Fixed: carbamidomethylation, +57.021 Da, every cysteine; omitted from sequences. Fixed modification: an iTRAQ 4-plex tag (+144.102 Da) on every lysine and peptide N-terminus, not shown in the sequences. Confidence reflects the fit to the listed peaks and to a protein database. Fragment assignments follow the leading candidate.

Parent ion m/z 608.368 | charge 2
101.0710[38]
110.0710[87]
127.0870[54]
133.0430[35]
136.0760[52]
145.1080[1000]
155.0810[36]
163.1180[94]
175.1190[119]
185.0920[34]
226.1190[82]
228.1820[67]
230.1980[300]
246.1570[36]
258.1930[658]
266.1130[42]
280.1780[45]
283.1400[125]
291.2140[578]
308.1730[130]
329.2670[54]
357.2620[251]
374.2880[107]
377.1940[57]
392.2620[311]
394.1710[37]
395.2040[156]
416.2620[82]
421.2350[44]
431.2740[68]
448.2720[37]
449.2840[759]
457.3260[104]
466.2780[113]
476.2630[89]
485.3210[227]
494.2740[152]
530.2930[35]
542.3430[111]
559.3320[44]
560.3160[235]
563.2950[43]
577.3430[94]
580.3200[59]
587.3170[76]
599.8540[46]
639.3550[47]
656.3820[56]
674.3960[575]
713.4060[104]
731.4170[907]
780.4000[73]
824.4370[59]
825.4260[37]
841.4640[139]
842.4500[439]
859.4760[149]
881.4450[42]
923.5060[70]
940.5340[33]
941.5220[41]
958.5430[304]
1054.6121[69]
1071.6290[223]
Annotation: 291.2140 y1 +K, 392.2620 y2 +T, 449.2840 y3 +G, 577.3430 y4 +Q, 674.3960 y5 +P, 731.4170 y6 +G, 859.4760 y7 +Q, 958.5430 y8 +V, 258.1930 b1 +I, 357.2620 b2 +V, 485.3210 b3 +Q, 542.3430 b4 +G, 431.2740 y3-H2O, 559.3320 y4-H2O, 560.3160 y4-NH3, 656.3820 y5-H2O, 713.4060 y6-H2O, 841.4640 y7-H2O, 842.4500 y7-NH3, 421.2350 y7-H2O++, 940.5340 y8-H2O, 941.5220 y8-NH3, 230.1980 a1, 329.2670 a2, 457.3260 a3, 599.8540 precursor-NH3++, 127.0870 int(GP-CO), 155.0810 int(GP), 226.1190 int(PQ), 283.1400 int(QGP), 101.0710 immonium Q, 145.1080 whole tag
Interpretation: IVQGPQGTK, 99%
PTMs: only the fixed ones; Matched intensity: 77%; Bond coverage: 8 of 8; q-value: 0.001; Organism: Mus musculus; Precursor neutral mass: 1214.721 Da

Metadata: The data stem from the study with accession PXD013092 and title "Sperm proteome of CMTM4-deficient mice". Derived from Mus musculus. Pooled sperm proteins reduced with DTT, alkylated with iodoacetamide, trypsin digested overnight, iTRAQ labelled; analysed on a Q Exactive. Sample conditions: material: sperm; itraq mix: Cmtm4 knockout and wild type. Protease: trypsin. Which instrument? Q Exactive.